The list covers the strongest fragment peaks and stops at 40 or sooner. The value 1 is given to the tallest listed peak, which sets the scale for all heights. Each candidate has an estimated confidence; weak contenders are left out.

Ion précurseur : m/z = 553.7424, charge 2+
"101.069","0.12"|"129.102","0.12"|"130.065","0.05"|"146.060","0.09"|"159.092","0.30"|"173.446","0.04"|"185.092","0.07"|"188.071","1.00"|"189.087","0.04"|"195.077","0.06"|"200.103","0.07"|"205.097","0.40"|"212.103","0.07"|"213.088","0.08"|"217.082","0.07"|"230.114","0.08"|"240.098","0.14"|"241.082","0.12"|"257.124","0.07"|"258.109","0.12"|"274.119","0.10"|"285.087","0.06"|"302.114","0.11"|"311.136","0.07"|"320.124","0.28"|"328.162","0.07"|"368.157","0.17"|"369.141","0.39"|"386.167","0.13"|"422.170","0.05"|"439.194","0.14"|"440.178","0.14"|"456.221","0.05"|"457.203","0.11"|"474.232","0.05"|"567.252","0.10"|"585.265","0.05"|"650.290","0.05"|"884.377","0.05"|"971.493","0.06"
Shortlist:
- QEQAQTTDW - near certain
PTMs: none; Chemical formula: C46H67N13O19; Precursor mass error: +2.4 ppm; Bond coverage: 6 of 8; Taxon: Homo sapiens; Neutral mass: 1105.470 Da
Annotated peaks: 101.069 = a1; 159.092 = imm(W); 189.087 = int. TD-CO; 200.103 = int. QA; 205.097 = y1; 217.082 = int. TD; 230.114 = a2; 240.098 = b2-H2O; 241.082 = b2-NH3; 258.109 = b2; 302.114 = y2-H2O; 320.124 = y2; 328.162 = int. QAQ; 368.157 = b3-H2O; 369.141 = b3-NH3; 386.167 = b3; 439.194 = b4-H2O; 440.178 = b4-NH3; 457.203 = b4; 567.252 = b5-H2O; 585.265 = b5; 884.377 = b8-H2O

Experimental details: The analysed material came from Homo sapiens. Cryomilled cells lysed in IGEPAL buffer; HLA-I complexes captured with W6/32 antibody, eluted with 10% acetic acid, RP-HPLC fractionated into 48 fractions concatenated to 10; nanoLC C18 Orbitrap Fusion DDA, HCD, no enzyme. There was no protease digestion in this experiment. Recorded on Orbitrap Fusion.